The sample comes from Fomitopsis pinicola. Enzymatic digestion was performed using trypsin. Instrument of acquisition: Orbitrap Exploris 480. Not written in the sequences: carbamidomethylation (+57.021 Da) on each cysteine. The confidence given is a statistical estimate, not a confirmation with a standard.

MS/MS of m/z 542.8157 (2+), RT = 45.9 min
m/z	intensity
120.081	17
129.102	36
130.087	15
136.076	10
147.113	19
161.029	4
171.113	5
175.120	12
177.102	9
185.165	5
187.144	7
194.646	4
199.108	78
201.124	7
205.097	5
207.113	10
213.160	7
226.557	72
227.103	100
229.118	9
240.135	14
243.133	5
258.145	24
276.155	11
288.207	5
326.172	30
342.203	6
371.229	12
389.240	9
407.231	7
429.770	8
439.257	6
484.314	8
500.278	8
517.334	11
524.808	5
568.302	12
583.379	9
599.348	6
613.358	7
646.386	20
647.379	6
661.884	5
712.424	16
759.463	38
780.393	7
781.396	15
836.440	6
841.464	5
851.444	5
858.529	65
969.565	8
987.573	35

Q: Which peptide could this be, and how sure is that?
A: PEVLEKIEK
Certainty: firm, 99%
Alternatives: none found

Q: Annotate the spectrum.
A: y1-H2O (129.102), y1-NH3 (130.087), y1 (147.113), int. VL-CO (185.165), a2 (199.108), int. EV-CO (201.124), int. VL (213.160), b2 (227.103), int. EV (229.118), int. LE (243.133), y2-H2O (258.145), y2 (276.155), b3 (326.172), int. EVL (342.203), y3-H2O (371.229), y3 (389.240), y7(2+) (429.770), b4 (439.257), int. LEKI (484.314), y4 (517.334), b5 (568.302), y6 (759.463), y7 (858.529), y8-H2O (969.565), y8 (987.573)

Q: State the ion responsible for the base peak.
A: m/z 227.103 is identified as b2, representing the first 2 residues (PE), charge 1+.

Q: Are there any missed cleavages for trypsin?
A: n = 1; after K6.

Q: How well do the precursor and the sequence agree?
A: That is an error of -0.7 ppm, since the calculated m/z is 542.8161.